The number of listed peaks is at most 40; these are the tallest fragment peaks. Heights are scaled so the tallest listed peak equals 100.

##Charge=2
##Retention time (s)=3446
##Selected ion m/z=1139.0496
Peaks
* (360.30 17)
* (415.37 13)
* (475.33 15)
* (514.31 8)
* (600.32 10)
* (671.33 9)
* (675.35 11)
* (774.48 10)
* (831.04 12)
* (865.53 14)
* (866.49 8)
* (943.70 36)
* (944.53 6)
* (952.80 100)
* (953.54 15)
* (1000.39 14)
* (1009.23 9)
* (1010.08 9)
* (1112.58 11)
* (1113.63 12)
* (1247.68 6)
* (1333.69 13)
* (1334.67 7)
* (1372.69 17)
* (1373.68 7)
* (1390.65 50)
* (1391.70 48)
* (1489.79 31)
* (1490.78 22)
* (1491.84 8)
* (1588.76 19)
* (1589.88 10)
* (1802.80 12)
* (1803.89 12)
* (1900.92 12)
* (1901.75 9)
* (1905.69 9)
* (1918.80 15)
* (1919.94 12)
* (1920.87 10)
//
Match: EMIPFAVVGSDHEYQVN[Deamidated]GKR 85%
Formula: C100H153N27O32S
Share of listed intensity explained: 75%
Backbone bonds with an ion: 9 of 19
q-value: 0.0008
Precursor neutral mass: 2276.085 Da
Stretches of unproven order: E1-M2, P4-A6, S10-E13, Y14-V16, G18-R20
Fragment ions:
360.30 → y3+
475.33 → y4+
600.32 → b5-H2O+
671.33 → b6-H2O+
865.53 → y7+
866.49 → y7+ 13C
943.70 → y17-H2O++
944.53 → b9+
952.80 → y17++
1009.23 → y18++
1113.63 → y9-H2O+
1333.69 → y11+
1334.67 → y11+ 13C
1372.69 → y12-H2O+
1390.65 → y12+
1391.70 → y12+ 13C
1489.79 → y13+
1490.78 → y13+ 13C
1588.76 → y14+
1589.88 → y14+ 13C
1802.80 → b16+
1803.89 → b16+ 13C
1900.92 → b17-NH3+
1901.75 → b17-NH3+ 13C

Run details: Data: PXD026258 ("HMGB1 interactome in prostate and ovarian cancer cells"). Species sampled: Homo sapiens. The sample: material: cancer cells. The digest was prepared with trypsin. Spectra were recorded on LTQ Orbitrap Velos using CID fragmentation. MS2 resolution: low (0.5 m/z tolerance).